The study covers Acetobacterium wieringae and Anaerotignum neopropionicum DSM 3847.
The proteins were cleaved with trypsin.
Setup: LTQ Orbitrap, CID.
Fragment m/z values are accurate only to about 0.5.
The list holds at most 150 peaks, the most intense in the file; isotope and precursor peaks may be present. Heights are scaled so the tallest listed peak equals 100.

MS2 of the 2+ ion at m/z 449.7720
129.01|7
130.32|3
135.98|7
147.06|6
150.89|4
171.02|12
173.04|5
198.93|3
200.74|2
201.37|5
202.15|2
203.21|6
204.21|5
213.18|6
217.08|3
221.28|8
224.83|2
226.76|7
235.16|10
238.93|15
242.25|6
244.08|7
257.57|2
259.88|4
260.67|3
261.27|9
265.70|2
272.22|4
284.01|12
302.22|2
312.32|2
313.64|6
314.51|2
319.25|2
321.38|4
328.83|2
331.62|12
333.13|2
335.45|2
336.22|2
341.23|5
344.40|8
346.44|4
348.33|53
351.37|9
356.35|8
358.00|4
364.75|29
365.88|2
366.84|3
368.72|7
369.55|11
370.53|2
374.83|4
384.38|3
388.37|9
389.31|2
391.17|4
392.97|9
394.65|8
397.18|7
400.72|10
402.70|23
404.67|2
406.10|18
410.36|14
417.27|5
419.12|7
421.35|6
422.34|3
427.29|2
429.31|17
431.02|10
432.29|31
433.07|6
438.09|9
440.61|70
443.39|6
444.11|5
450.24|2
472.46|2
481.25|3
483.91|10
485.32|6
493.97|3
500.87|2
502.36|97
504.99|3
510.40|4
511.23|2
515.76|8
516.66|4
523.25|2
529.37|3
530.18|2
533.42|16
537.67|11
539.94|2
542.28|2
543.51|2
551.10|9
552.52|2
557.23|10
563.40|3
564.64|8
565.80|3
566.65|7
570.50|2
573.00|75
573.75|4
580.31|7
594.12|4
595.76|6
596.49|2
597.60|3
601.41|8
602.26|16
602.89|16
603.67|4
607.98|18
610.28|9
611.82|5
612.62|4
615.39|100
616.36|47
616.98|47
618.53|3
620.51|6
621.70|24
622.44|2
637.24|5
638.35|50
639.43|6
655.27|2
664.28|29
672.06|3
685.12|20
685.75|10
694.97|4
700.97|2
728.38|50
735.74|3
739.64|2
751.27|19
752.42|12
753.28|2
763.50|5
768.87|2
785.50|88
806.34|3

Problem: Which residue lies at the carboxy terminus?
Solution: Lysine [K].

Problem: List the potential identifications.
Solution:
1) IGLINGSPK, probability 0.99

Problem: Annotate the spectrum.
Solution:
147.06 y1
171.02 b2
364.75 y7²⁺
388.37 y4
389.31 y4 iso1
440.61 prec-H2O²⁺
502.36 y5
615.39 y6
616.36 y6 iso1
728.38 y7
785.50 y8

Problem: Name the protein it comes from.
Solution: NAD(P)H-dependent oxidoreductase (FXB42_10290, A0A5D0WLP3, Acetobacterium wieringae), residues 3 to 11.